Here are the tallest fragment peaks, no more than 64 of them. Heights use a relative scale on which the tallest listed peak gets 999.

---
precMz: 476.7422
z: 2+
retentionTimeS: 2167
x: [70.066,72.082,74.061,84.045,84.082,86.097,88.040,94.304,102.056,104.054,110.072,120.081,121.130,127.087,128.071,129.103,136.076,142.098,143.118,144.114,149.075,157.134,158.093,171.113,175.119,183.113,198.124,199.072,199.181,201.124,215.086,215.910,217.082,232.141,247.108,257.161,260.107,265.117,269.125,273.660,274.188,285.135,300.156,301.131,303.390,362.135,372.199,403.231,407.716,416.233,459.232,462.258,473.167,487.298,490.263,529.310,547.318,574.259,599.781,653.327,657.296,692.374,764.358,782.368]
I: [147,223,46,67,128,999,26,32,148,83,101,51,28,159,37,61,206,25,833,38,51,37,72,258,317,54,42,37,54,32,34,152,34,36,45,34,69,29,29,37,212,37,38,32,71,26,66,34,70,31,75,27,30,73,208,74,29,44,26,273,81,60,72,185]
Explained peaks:
175.119 → y1 +R
274.188 → y2 +V
403.231 → y3 +E
490.263 → y4 +S
653.327 → y5 +Y
782.368 → y6 +E
171.113 → b2 +GL
300.156 → b3 +E
158.093 → y1-NH3
257.161 → y2-NH3
764.358 → y6-H2O
143.118 → a2
199.072 → internal SE-H2O
217.082 → internal SE
72.082 → V immonium
84.045 → E-H2O immonium
86.097 → L/I immonium
102.056 → E immonium
136.076 → Y immonium
Putative peptide: GLEYSEVR
Probability correct: 99%
Calculated monoisotopic mass: 951.4662 Da; Precursor mass error: +3.9 ppm; Share of listed intensity explained: 63%; Backbone bonds with an ion: 6 of 7; Residues the ladder does not order: G1-L2

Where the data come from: Species sampled: Methanococcus maripaludis. Sample details: strain: JJ (DSM 2067); genome: CP026606; material: cells; medium: McSe medium. Digestion was done with trypsin. Peptides were fragmented with HCD and the spectra were recorded on Q Exactive.